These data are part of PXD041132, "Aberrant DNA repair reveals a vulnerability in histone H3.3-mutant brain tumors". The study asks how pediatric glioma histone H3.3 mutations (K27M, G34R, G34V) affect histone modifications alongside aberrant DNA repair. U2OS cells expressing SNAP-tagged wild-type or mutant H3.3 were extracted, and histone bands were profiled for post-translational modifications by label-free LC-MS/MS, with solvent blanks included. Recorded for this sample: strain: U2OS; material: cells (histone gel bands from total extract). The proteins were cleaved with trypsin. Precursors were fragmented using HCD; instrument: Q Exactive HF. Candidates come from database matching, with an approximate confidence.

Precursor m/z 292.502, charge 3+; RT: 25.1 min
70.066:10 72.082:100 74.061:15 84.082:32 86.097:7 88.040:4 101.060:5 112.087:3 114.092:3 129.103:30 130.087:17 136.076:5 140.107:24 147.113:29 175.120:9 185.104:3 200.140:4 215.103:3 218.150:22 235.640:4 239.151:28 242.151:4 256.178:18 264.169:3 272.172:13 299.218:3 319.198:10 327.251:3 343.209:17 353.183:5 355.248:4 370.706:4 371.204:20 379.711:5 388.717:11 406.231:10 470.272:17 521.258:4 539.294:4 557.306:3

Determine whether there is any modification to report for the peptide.
No, none.

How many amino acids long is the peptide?
8 amino acid residues.

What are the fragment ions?
y1 = 147.113; y1++ = 74.061; y2 = 218.150; y3 = 319.198; y4 = 406.231; y5 = 521.258; y7++ = 388.717; b2 = 256.178; b3 = 355.248; b4 = 470.272; b4++ = 235.640; b5 = 557.306; y1-H2O = 129.103; y1-NH3 = 130.087; y2-H2O = 200.140; y7-H2O++ = 379.711; b2-NH3 = 239.151; b5-H2O = 539.294; a3 = 327.251; VD internal = 215.103; RVD internal = 371.204; Imm-V = 72.082; Imm-K-NH3 = 84.082; Imm-D = 88.040; Imm-R-NH3 = 112.087

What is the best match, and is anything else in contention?
VRVDSTAK (near certain)

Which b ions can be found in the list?
b2, b3, b4 and b5.